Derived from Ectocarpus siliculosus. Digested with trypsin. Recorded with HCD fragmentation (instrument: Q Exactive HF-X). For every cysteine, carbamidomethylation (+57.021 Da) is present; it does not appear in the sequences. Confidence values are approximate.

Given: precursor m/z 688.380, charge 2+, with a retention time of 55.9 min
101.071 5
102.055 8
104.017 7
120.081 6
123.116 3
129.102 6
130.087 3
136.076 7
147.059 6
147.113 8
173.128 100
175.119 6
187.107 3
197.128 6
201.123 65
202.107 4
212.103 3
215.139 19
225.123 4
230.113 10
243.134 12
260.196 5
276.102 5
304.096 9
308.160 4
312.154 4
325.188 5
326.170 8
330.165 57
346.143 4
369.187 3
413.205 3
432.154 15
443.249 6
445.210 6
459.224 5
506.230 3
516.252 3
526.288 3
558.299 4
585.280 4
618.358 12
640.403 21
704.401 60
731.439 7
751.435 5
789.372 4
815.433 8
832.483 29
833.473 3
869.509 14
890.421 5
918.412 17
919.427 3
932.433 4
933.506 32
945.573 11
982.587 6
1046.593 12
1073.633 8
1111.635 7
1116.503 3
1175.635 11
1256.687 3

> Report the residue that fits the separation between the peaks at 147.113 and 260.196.
gap=113.083; residue=leucine or isoleucine (L/I); residue mass=113.084

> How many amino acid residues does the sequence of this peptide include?
It contains 12 residues.

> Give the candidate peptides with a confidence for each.
SIEITQPM[Oxidation]TVLK, 0.99

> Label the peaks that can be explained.
- 101.071: imm Q
- 102.055: imm E
- 129.102: y1-18
- 130.087: y1-17
- 147.113: y1
- 173.128: a2
- 197.128: int(IT-18)
- 201.123: b2
- 212.103: int(TQ-18)
- 215.139: int(IT)
- 225.123: int(IE-18)
- 230.113: int(TQ)
- 243.134: int(IE)
- 260.196: y2
- 312.154: b3-18
- 330.165: b3
- 346.143: int(PM[Oxidation]T)
- 443.249: b4
- 445.210: int(PM[Oxidation]TV)
- 526.288: b5-18
- 558.299: int(PM[Oxidation]TVL)
- 640.403: y6-64
- 704.401: y6
- 815.433: y7-17
- 869.509: y8-64
- 933.506: y8
- 982.587: y9-64
- 1046.593: y9
- 1111.635: y10-64
- 1175.635: y10

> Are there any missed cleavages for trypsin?
No, none.

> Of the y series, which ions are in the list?
y1, y2, y6, y8, y9 and y10.